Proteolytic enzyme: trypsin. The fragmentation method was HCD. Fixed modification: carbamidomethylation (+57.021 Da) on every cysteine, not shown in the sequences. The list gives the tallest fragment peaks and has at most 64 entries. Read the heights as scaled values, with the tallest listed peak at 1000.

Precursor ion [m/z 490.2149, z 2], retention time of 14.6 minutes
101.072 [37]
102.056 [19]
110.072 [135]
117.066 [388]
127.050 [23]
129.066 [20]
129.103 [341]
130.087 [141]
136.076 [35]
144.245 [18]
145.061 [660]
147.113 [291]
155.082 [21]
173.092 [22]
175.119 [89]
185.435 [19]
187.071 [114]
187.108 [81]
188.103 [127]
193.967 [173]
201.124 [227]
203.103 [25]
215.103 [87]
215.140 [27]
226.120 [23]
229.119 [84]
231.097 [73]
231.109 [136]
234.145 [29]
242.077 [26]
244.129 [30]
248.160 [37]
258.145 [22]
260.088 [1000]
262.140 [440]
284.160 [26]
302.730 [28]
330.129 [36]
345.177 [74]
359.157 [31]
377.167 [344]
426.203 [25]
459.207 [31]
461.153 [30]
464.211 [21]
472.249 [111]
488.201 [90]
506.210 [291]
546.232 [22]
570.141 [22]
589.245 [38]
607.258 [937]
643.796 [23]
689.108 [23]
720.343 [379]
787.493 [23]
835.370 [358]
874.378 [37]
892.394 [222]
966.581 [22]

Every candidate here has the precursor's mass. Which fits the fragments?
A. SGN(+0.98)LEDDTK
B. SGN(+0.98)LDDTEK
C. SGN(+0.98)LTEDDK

Option C. Count the b and y ions that match: 8 for A, 8 for B and 10 for C.

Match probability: 99%
Ions assigned:
147.113 y1
262.140 y2
377.167 y3
506.210 y4
607.258 y5
720.343 y6
835.370 y7
892.394 y8
145.061 b2
260.088 b3
129.103 y1-18
130.087 y1-17
244.129 y2-18
359.157 y3-18
488.201 y4-18
589.245 y5-18
874.378 y8-18
127.050 b2-18
242.077 b3-18
117.066 a2
201.124 N(+0.98)L-28 internal
203.103 TE-28 internal
215.140 LT internal
229.119 N(+0.98)L internal
231.097 TE internal
459.207 N(+0.98)LTE internal
461.153 TEDD internal
102.056 E immonium